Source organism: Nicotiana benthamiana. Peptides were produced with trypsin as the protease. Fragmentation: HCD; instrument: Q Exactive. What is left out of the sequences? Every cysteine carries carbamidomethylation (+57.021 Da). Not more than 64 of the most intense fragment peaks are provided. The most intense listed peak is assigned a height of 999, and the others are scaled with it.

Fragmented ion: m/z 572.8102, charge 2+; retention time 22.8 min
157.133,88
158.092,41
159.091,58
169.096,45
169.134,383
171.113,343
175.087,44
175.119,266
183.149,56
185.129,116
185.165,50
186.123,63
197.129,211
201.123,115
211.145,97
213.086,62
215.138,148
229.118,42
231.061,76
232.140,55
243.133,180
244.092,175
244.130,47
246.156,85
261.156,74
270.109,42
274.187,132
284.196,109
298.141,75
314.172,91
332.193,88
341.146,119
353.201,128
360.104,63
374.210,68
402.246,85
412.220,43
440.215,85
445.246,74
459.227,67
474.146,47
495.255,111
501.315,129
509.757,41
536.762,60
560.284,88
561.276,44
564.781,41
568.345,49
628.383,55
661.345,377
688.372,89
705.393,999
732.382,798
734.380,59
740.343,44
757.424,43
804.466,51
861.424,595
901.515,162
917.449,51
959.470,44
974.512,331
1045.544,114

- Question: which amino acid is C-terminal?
  Arginine, written R.

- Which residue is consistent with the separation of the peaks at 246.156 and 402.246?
  The gap is 156.090, which matches lysine (K) with formylation, residue mass 156.090.

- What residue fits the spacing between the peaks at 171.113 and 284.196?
  The distance between the peaks is 113.083, which fits the residue mass of leucine or isoleucine (L/I), 113.084.

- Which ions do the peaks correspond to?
  * 175.119 = y1 +R
* 246.156 = y2 +A
* 402.246 = y3 +K(+27.99)
* 501.315 = y4 +V
* 661.345 = y5 +C
* 732.382 = y6 +A
* 861.424 = y7 +E
* 974.512 = y8 +L
* 1045.544 = y9 +A
* 171.113 = b2 +VA
* 284.196 = b3 +L
* 158.092 = y1-NH3
* 314.172 = int ALE

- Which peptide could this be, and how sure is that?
  VALEACVK(+27.99)AR, 0.90

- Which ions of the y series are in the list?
  y1, y2, y3, y4, y5, y6, y7, y8 and y9.

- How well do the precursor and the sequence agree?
  With a calculated m/z of 572.8108, the error comes to -1.0 ppm.

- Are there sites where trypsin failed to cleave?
  None.

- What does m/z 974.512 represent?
  Peak at m/z 974.512, assigned y8: the last 8 residues (LEACVKAR), charge 1+.